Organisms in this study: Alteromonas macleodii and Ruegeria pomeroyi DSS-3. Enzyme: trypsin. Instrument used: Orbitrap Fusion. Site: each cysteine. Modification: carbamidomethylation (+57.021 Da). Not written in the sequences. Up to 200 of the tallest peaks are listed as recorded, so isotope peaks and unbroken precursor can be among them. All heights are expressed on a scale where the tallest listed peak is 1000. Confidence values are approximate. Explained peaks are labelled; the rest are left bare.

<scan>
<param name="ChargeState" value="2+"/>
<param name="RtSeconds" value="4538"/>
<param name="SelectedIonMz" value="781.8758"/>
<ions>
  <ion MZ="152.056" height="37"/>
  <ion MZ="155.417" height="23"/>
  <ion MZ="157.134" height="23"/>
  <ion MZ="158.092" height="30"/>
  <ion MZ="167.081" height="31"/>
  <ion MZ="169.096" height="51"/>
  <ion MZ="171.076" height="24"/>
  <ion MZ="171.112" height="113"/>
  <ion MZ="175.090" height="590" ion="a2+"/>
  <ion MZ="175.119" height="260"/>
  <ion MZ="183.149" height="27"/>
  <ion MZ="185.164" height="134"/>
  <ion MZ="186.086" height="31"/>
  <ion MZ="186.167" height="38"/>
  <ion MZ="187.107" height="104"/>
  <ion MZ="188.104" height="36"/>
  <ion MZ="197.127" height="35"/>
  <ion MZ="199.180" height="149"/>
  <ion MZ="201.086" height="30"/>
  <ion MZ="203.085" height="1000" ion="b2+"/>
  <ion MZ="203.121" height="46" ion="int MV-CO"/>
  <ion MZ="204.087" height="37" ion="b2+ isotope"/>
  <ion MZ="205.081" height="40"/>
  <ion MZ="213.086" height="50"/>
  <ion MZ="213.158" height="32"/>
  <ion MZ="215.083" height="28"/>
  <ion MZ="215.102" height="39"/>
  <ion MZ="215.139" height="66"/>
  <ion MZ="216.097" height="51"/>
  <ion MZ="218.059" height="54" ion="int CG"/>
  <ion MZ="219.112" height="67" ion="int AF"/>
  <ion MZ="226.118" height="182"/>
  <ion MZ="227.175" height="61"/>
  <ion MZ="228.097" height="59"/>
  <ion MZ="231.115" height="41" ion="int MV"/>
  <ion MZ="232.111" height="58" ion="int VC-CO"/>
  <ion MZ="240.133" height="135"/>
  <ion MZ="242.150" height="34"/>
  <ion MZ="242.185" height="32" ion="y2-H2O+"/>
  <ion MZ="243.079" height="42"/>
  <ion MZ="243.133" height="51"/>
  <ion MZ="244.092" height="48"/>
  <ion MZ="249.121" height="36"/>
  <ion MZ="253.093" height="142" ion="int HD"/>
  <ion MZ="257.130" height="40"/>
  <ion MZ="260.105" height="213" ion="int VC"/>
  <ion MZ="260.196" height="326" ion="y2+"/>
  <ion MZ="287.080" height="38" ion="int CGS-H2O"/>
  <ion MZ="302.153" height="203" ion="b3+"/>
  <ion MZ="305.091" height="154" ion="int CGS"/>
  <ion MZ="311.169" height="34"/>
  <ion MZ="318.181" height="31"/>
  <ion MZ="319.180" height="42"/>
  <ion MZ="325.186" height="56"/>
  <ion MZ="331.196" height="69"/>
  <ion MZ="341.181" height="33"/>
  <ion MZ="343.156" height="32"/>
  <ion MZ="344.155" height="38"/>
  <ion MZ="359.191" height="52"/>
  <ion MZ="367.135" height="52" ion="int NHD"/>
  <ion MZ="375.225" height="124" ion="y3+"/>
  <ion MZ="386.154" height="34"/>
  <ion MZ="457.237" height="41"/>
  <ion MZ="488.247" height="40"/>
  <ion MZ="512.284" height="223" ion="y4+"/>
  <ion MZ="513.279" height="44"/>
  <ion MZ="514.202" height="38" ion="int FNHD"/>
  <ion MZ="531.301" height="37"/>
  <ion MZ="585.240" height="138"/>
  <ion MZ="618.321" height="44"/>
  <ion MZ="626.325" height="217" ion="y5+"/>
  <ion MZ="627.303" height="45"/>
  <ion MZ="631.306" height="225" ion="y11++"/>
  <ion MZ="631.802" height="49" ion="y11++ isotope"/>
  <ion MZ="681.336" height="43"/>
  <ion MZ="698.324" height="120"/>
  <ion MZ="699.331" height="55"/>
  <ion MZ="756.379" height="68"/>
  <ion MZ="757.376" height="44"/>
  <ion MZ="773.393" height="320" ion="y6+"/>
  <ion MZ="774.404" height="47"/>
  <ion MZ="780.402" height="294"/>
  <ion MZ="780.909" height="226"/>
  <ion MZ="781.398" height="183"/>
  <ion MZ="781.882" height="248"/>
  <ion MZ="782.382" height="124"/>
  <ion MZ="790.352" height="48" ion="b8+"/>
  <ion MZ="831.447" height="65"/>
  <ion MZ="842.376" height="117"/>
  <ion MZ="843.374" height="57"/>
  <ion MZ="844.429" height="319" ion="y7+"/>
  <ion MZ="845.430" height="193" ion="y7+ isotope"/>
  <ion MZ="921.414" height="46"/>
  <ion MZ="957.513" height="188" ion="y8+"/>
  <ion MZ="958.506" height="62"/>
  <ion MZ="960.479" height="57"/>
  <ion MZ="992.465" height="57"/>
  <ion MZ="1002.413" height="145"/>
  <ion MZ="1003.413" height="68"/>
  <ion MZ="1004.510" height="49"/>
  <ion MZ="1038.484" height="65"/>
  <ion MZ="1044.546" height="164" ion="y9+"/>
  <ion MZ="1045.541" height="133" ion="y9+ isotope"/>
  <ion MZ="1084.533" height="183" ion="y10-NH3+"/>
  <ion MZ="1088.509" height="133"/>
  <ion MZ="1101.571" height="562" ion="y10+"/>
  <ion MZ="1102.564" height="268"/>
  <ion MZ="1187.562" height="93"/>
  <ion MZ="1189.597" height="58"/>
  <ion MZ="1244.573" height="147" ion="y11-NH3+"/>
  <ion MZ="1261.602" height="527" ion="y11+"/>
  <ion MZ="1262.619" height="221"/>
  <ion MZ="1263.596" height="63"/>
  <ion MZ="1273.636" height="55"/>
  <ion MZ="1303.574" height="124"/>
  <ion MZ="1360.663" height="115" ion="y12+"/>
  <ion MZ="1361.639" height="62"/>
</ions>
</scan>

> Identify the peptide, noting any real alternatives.
AMVCGSLAFNHDIK [99%]

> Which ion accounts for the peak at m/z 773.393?
m/z 773.393: y6+, the last 6 residues (FNHDIK), charge 1+.

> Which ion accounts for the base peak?
mz=203.085; ion=b2+; description=the first 2 residues (AM), charge 1+

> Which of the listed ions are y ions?
y2, y3, y4, y5, y6, y7, y8, y9, y10, y11 and y12.

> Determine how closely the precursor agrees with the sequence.
Error in ppm: -0.7 (calculated m/z 781.8763).